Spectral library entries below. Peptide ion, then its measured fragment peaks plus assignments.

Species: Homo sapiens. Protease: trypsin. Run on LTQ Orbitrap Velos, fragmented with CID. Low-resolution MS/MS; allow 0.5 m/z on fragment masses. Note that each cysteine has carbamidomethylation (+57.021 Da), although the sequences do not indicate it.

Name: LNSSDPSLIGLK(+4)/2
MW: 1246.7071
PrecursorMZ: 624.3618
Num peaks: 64
211.06 8 b2-NH3
228.11 18 b2
321.24 14 y3
366.30 8 y7++
434.38 9 y4
482.21 10
499.04 17
500.15 9
501.67 8
510.28 6
517.12 26 b5
540.83 7
547.18 6
554.70 6
558.57 27
559.31 9
562.49 10
566.40 7
567.19 7
567.94 9 y11++
570.90 7
571.88 13
573.09 11
580.84 11
581.94 9
584.88 8
586.24 8 a6
587.20 6
588.66 26
589.33 22
590.34 7
593.50 11
594.45 8
596.29 8 b6-H2O
597.56 28
688.63 6
690.38 7
727.59 8
728.43 7
730.53 19
731.45 100 y7
732.44 51 y7 iso1
751.49 11
752.48 9
760.49 9
765.22 13
770.73 23
771.40 25
775.00 6
795.32 9
807.64 9
808.65 7
814.44 15 b8
829.44 7 y8-NH3
846.47 36 y8
847.47 18 y8 iso1
910.32 7 b9-NH3
933.47 21 y9
934.60 14 y9 iso1
1002.49 17 y10-H2O
1003.40 11 y10-H2O iso1
1019.49 10
1020.47 59 y10
1021.47 35 y10 iso1
Probability correct: 0.99

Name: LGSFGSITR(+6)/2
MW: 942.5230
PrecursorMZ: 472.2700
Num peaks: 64
171.08 6 b2
187.17 8
207.12 9
215.16 4
235.15 5
240.25 5 b3-H2O
258.26 7 b3
274.21 13
275.24 4
282.25 8 y2
342.50 4
343.56 5
357.24 4
359.29 11
360.31 3
369.38 15
377.39 12
378.37 100 y7-H2O++ or y3-NH3
387.37 14 y7++ or b4-H2O
391.43 3
395.43 7 y3
398.26 3
399.28 3
405.32 6 b4
406.70 9 y8-H2O++
410.43 3
411.80 3
413.47 3
416.33 4
418.39 3
426.27 4
427.22 7
428.33 3
434.63 4
436.12 5
437.14 3
439.34 3
442.78 4
444.14 6 b5-H2O
445.06 3
445.70 3
482.26 29 y4
483.34 6 y4 iso1
538.28 4
539.26 99 y5
540.29 19 y5 iso1
563.23 3
593.77 3
595.02 6
599.91 45
600.98 12
610.42 3
615.12 3
630.30 4
644.19 4
686.37 29 y6
687.45 8 y6 iso1
729.31 11
730.31 3
773.43 26 y7
774.42 6 y7 iso1
812.50 5 y8-H2O
830.44 17 y8
831.45 6 y8 iso1
Probability correct: 0.99

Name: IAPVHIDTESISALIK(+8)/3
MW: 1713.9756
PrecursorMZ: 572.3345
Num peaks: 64
185.11 2 b2
396.54 3
439.45 2
440.32 3
452.31 2 y4
454.19 3
484.32 2
490.25 2
493.94 3
496.52 3
505.05 8 y14-H2O+++
509.88 2
511.05 13 y14+++
512.63 2
517.97 3
526.26 2
527.13 2
531.07 3
532.19 2
536.55 5
537.36 7
539.37 12 y5
540.26 5 y5 iso1
541.51 5
544.19 3
545.27 3
546.24 4
590.20 2
591.36 2
615.44 2
629.01 6
629.78 3
633.42 2
646.21 2
652.44 3 y6
656.74 3
657.85 3
658.48 5
665.46 3
668.03 6
672.37 3
686.60 2
693.09 2
696.46 4
697.62 2
722.60 3
726.98 2
728.14 4
729.01 2
736.26 5
739.44 3 y7
740.37 3
744.05 3
756.96 10 y14-H2O++
758.04 4
759.28 3
764.96 5
766.09 100 y14++
766.88 14
792.40 2
801.54 12 y15++
802.52 2
867.43 3
879.46 2
Probability correct: 0.99

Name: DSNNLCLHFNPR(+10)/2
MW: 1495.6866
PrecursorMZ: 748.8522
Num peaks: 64
282.23 17 y2
379.27 8
396.26 20 y3
397.24 7
431.17 8 b4
499.22 6
527.18 9 b5-NH3
533.83 13 y8++
542.20 8
543.23 54 y4
544.23 30
583.20 7
590.56 8
598.62 10
599.35 8
612.36 15
613.32 8
639.56 8
647.60 12
648.31 19
669.07 7
676.40 8
677.37 10
679.34 13
680.36 100 y5
681.37 50 y5 iso1
682.60 14
683.40 10
686.41 7
687.22 12 b6-NH3
688.10 13
690.61 15
691.48 47 y11++
696.77 16
712.50 7
717.11 7
783.23 7
784.36 22
785.30 7
792.44 9
793.44 45 y6
794.41 26 y6 iso1
913.42 22
914.43 15
926.45 7 a8
935.50 8
936.41 7
937.30 10 b8-NH3
952.44 14
953.40 80 y7
954.36 65
955.38 14
993.59 7
1002.36 11
1002.96 8
1060.44 42
1061.41 16
1066.49 17 y8
1067.51 14 y8 iso1
1101.39 19 b9
1102.39 7 b9 iso1
1198.46 8 b10-NH3
1215.43 20 b10
1216.46 13 b10 iso1
Probability correct: 0.99

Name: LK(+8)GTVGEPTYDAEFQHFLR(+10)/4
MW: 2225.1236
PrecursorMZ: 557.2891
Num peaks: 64
333.39 3
347.27 3
424.45 2
429.36 4
437.32 2
444.29 3
445.58 5
446.26 2
448.60 3
469.28 2
477.25 3
478.21 3
486.45 2
493.89 6
497.50 4
504.69 3
505.91 12
507.21 3
510.85 6
512.09 100 y12+++
513.11 3
513.79 3
516.38 3
520.07 4
521.32 4
522.16 4
523.39 2
524.55 7
525.32 3
526.39 3
527.08 3
527.93 3
529.29 15 y8++
530.26 4
582.36 3 y4
585.20 2
586.89 15 y9++
599.16 3
601.34 6
647.68 4
649.05 4
666.53 2
668.52 17 y10++
669.34 3
675.45 3
689.34 3
693.41 21 b7
694.43 9 b7 iso1
699.37 6
701.53 2
719.12 9 y11++
722.63 3
724.02 29
724.89 3
727.41 3
728.28 3
742.29 2
758.25 24
759.08 16
767.58 24 y12++
768.38 5
842.50 3
851.28 7
852.07 8
Probability correct: 0.99

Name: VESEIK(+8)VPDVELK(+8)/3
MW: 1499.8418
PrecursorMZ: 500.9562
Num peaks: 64
201.12 7
229.14 8 b2
268.27 3 y2
354.66 6
355.39 3
388.38 3
408.33 3
409.32 2
410.30 3
419.26 2
422.30 2
423.28 7
424.26 3
427.25 4
428.30 3
437.16 4
442.24 4
455.05 2
456.17 6
457.20 3
465.22 3
466.28 4
468.46 4
469.26 4
470.28 3
471.28 5
472.26 3
474.41 7
522.20 2
528.65 7
529.37 3
547.15 3
555.97 3
565.20 2
578.33 3
579.33 8
580.24 3
580.99 3
582.14 2
583.19 3
584.48 4
593.50 3
598.88 5
608.13 2
610.99 3
611.95 3
617.42 3
618.38 2
627.90 3
635.17 4
636.92 100 y11++
637.85 9
652.89 6
655.53 23
657.53 3
683.37 3
692.50 7
701.51 16 y12++
708.33 13 y6
709.35 5 y6 iso1
712.02 4
740.51 16
789.81 3
808.47 2
Probability correct: 0.99